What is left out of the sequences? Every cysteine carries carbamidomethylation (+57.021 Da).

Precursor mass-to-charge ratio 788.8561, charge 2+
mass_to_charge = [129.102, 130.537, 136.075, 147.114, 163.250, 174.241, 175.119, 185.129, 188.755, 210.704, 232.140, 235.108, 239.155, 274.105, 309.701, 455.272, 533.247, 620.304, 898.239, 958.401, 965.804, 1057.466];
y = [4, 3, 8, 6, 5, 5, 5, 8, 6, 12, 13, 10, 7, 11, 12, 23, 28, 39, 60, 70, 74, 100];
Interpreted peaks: 175.119 = y1 +R | 232.140 = y2 +G | 533.247 = y4 +WD | 958.401 = y7 +FYD | 1057.466 = y8 +V | 274.105 = b3 +GTD | 136.075 = Imm-Y
Possible peptides:
1. GTDFVVFYDWDGR, 99%
Monoisotopic mass: 1575.6994 Da
Cleavages seen: 6 of 12
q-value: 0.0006
Source protein: Coatomer subunit beta' (CHLRE_02g118500v5, A8JGS8)
Location: 444-456
Organism: Chlamydomonas reinhardtii
Measured neutral mass: 1575.698 Da
Stretches of unproven order: G1-D3, F4-V5, F7-D9, W10-D11

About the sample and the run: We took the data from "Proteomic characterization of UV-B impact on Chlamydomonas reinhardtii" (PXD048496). Sample species: Chlamydomonas reinhardtii. Sample details: material: cells, membrane-enriched pellet; treatment: UV-B; time: 16 h; medium: High Salt Medium. Enzyme used for proteolysis: trypsin. Data acquired on Q Exactive HF.